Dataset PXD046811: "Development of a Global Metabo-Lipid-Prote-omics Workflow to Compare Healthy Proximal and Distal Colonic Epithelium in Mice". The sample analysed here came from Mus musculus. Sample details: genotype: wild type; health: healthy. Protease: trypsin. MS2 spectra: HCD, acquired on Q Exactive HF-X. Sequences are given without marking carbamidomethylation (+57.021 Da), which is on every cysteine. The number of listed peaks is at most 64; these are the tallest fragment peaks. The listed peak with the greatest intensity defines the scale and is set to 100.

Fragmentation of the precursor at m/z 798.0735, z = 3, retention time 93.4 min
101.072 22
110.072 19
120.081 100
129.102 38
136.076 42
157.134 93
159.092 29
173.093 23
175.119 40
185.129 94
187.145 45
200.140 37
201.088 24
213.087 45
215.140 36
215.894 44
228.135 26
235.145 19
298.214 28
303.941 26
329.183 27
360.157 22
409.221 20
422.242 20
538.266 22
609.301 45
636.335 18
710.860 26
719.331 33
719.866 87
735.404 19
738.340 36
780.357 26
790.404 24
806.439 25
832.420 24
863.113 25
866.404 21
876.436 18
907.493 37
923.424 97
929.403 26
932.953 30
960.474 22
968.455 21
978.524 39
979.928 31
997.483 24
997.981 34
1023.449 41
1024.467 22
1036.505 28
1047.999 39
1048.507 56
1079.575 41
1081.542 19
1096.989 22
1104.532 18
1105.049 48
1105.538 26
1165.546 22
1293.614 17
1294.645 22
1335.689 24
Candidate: AILTESENKLQELGQEAEAYR [0.99]
Calculated monoisotopic mass: 2391.1918 Da
Precursor error: +2.9 ppm
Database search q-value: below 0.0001
Assigned peaks: y1+ at 175.119, y3+ at 409.221, y4+ at 538.266, y5+ at 609.301, y6+ at 738.340, y7+ at 866.404, y8+ at 923.424, y9+ at 1036.505, y10+ at 1165.546, y11+ at 1293.614, y16++ at 932.953, y17++ at 997.483, y18++ at 1047.999, y19++ at 1104.532, b2+ at 185.129, b3+ at 298.214, b13++ at 735.404, a2+ at 157.134, immonium Q at 101.072, immonium Y at 136.076, y17++ M+1 at 997.981, y18++ M+1 at 1048.507